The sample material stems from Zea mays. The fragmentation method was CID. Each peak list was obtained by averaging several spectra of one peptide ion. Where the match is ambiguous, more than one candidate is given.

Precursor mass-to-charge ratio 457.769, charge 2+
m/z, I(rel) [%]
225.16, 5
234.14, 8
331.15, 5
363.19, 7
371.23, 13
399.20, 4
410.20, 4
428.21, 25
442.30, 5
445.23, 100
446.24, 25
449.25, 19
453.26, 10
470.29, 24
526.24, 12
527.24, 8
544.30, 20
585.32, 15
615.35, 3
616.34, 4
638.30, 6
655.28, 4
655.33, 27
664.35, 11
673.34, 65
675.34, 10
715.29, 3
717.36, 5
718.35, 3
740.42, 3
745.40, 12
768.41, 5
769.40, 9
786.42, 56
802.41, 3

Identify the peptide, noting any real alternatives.
KIEVPNSK
Certainty: secure, 99%

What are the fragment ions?
- y2, 234.14
- y4, 445.23
- y5, 544.30
- y6, 673.34
- y7, 786.42
- b3, 371.23
- b4, 470.29
- b7, 768.41
- y3-NH3, 331.15
- y4-NH3, 428.21
- y6-H2O, 655.33
- y7-NH3, 769.40
- b2-NH3, 225.16
- b4-NH3, 453.26
- b6-NH3, 664.35
- a4, 442.30
- a7, 740.42
- prec-NH3++, 449.25
- y4 13C, 446.24

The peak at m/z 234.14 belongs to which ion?
m/z 234.14, ion y2, the last 2 residues (SK), charge 1+.

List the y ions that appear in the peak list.
y2, y4, y5, y6 and y7.